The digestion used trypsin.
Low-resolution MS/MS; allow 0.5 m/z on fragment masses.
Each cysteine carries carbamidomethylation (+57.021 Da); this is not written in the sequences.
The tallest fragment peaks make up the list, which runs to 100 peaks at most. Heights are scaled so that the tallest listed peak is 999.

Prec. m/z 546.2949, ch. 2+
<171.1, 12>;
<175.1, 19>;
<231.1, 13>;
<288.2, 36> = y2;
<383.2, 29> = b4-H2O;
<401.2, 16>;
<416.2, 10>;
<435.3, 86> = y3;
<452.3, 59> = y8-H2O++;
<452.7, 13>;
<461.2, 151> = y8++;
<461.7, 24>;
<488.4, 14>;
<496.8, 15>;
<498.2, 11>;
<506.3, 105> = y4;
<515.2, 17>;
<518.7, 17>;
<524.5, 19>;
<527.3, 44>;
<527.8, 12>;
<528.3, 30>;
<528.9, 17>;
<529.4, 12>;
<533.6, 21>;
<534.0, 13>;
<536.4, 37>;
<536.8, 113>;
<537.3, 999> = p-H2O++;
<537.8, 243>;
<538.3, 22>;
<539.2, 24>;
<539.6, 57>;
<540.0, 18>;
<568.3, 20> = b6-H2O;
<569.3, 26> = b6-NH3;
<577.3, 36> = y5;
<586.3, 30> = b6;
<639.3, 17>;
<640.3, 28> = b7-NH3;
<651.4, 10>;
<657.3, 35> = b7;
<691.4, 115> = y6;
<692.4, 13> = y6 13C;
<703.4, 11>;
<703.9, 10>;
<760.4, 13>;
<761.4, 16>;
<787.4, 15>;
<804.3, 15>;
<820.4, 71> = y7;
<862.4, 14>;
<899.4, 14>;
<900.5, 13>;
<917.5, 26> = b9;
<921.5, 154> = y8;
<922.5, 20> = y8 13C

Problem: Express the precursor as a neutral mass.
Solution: 1090.575 Da, i.e. (m/z − 1.00728) × 2.

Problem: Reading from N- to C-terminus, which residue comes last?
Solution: Arginine (R)

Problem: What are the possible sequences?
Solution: VATENAAFIR
P(correct): 99%

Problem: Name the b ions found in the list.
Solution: b6, b7 and b9.

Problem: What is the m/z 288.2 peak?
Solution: The peak at m/z 288.2 belongs to y2, i.e. the last 2 residues (IR), charge 1+.